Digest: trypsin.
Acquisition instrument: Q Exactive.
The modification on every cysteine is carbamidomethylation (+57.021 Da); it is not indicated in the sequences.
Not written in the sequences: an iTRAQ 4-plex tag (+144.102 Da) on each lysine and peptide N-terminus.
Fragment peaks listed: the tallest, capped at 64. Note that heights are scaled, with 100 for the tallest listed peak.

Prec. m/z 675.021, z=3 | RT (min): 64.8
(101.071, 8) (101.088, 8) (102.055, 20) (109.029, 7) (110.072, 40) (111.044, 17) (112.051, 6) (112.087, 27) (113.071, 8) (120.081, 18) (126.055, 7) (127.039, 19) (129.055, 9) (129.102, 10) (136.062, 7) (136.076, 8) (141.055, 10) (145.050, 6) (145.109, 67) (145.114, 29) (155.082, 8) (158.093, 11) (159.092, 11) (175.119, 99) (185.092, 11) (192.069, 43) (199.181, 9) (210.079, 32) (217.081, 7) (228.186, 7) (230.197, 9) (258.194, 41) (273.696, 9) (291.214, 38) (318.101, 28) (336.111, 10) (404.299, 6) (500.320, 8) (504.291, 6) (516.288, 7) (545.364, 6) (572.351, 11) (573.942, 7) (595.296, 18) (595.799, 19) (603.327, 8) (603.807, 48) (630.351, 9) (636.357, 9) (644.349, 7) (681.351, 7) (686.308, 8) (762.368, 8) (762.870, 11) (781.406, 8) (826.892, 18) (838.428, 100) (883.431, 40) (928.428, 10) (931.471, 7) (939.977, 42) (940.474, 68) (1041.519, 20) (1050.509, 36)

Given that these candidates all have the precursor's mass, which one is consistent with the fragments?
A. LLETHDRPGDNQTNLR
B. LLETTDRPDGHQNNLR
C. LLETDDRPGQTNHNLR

Answer: B

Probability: 99%
Fragment matches: 101.071 = imm(Q), 102.055 = imm(E), 110.072 = imm(H), 112.087 = imm(R-17), 145.109 = cleaved tag, 158.093 = y(1)-17, 175.119 = y(1), 217.081 = int TD, 230.197 = a(1), 258.194 = b(1), 500.320 = b(3), 516.288 = y(4), 595.296 = y(10)-17^2+, 595.799 = y(10)-17^2+ isotope, 603.807 = y(10)^2+, 644.349 = y(5), 681.351 = b(11)-18^2+, 762.368 = y(13)^2+, 762.870 = y(13)^2+ isotope, 781.406 = y(6), 826.892 = y(14)^2+, 838.428 = y(7), 883.431 = y(15)^2+, 1050.509 = y(9)